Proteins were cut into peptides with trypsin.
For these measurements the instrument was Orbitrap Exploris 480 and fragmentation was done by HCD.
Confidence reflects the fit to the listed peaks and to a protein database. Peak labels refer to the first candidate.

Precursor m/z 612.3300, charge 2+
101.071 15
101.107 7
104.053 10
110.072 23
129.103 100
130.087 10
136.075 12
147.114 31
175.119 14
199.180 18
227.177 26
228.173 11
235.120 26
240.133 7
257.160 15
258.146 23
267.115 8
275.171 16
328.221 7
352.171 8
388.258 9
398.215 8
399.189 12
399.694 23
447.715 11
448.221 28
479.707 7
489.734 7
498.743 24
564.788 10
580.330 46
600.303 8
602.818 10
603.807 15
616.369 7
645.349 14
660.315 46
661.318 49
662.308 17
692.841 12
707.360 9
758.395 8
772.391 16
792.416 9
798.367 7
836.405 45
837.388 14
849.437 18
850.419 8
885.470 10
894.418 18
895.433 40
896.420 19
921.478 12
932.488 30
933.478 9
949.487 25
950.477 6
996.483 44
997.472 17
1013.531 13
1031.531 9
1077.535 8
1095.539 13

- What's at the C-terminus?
  K (lysine).

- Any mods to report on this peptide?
  Yes, record oxidation on M3.

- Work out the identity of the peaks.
  101.071 [immonium Q], 101.107 [a1], 104.053 [immonium M], 129.103 [y1-H2O], 130.087 [y1-NH3], 147.114 [y1], 228.173 [b2], 257.160 [y2-H2O], 258.146 [y2-NH3], 275.171 [y2], 388.258 [y3], 489.734 [y9-H2O++], 498.743 [y9++], 580.330 [precursor-CH4SO++], 603.807 [precursor-NH3++], 645.349 [y6], 707.360 [b7], 792.416 [y7], 836.405 [b8], 849.437 [y8], 932.488 [y9-CH4SO], 949.487 [b9], 996.483 [y9], 1077.535 [b10], 1095.539 [y10]

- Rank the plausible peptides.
    KVM(ox)GFGAEIQK: 0.99

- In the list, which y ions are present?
  y1, y2, y3, y6, y7, y8, y9 and y10.

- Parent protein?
  ATP-dependent Clp protease ATP-binding subunit ClpX (clpX, A0A8S0WKL2), residues 262 to 272.